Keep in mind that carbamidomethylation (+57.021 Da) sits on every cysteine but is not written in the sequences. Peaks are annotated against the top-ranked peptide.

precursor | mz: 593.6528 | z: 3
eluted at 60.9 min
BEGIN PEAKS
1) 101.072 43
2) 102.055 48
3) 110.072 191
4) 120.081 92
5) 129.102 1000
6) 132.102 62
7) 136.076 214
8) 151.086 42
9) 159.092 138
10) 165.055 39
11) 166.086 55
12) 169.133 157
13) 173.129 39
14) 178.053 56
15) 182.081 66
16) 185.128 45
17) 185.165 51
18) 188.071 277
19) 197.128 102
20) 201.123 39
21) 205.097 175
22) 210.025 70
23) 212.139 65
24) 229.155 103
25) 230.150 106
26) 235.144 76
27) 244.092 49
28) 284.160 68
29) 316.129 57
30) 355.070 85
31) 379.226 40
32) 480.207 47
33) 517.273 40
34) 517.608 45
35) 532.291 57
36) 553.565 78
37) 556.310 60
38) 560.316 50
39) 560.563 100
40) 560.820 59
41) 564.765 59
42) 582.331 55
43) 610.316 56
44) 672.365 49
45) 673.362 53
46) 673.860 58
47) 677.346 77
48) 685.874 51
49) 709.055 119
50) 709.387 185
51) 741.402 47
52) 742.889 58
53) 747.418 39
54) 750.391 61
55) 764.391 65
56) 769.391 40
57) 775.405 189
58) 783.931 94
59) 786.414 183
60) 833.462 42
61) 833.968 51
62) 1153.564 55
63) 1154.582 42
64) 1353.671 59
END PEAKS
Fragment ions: 102.055 [E immonium], 110.072 [H immonium], 159.092 [W immonium], 205.097 [y1], 212.139 [b2-H2O], 230.150 [b2], 284.160 [int(PVS)], 316.129 [y2-H2O], 517.273 [y13(3+)], 517.608 [y13(3+) M+1], 677.346 [y11(2+)], 769.391 [y6-NH3], 775.405 [y13(2+)], 786.414 [y6], 1153.564 [y9], 1353.671 [y11]
Ranking:
#1 KTPVSITEHPKINEW (prob. 90%)
Molecular formula: C81H127N21O24 | Calculated monoisotopic mass: 1777.9363 Da | Matched intensity: 26% | Bonds covered: 5 of 14 | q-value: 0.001 | Precursor neutral mass: 1777.937 Da | Order taken from the database: K1-T2, P3-V4, S5-I6, T7-H9, P10-E14

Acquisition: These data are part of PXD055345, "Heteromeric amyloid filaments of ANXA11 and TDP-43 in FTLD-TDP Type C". The sample under study is from Homo sapiens. Sample details: material: prefrontal cortex, sarkosyl-insoluble filament extract; clinical group: FTLD-TDP type C; extract: sarkosyl-insoluble, chymotrypsin digest; fraction: 3. Digest: chymotrypsin. Instrument and fragmentation method: Q Exactive Plus, HCD.